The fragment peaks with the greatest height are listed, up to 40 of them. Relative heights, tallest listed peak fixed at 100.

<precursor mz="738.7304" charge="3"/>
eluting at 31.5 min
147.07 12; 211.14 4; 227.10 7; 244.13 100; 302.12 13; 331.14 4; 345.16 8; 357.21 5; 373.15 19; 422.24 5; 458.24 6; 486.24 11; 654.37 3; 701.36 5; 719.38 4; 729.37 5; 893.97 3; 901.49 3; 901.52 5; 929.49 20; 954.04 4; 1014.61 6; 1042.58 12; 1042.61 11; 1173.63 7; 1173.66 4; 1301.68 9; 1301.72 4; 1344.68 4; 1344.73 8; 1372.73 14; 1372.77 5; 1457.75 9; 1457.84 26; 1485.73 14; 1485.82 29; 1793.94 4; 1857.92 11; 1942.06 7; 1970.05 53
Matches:
1. KMRMATPLLMQALPM(+15.99)GALPQ - confident, 99%
PTMs: oxidation on M15
Theoretical neutral mass: 2213.1557 Da
Matched intensity: 64%
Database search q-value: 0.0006
From protein: HLA class II histocompatibility antigen gamma chain (CD74, P04233)
Residues the ladder does not order: K1-T6, P7-L8, P14-G16
What each peak is: y2+ at 244.13, b13+ at 1485.82, b8+ at 929.49, internal-PM(+15.99)GA at 373.15, b12+ at 1372.73, internal-PM(+15.99)G at 302.12, y1+ at 147.07, b9+ at 1042.58, b17+ at 1857.92, internal-PM(+15.99)GAL at 486.24, b11+ at 1301.68, a12+ at 1344.73, y2-NH3+ at 227.10, b10+ at 1173.63, y7+ at 729.37, y3+ at 357.21, b6-H2O+ at 701.36, internal-PL at 211.14, b6+ at 719.38, internal-MQA at 331.14, b17-CH4SO+ at 1793.94, b16++ at 893.97, internal-PLLMQA at 654.37

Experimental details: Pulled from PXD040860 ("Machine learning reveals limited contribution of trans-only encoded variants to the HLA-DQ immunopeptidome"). The biological source of the sample is Homo sapiens. Experimental condition: run type: fraction series; strain: IHW09023; material: HLA-homozygous B lymphoblastoid cells; medium: RPMI with 15% fetal bovine serum and sodium pyruvate; extract: HLA-DQ-bound peptides (SPVL3 antibody affinity eluate); fraction: RP-HPLC fraction 26. The workflow contained no protease digestion step. The mass spectrometer was TripleTOF 5600.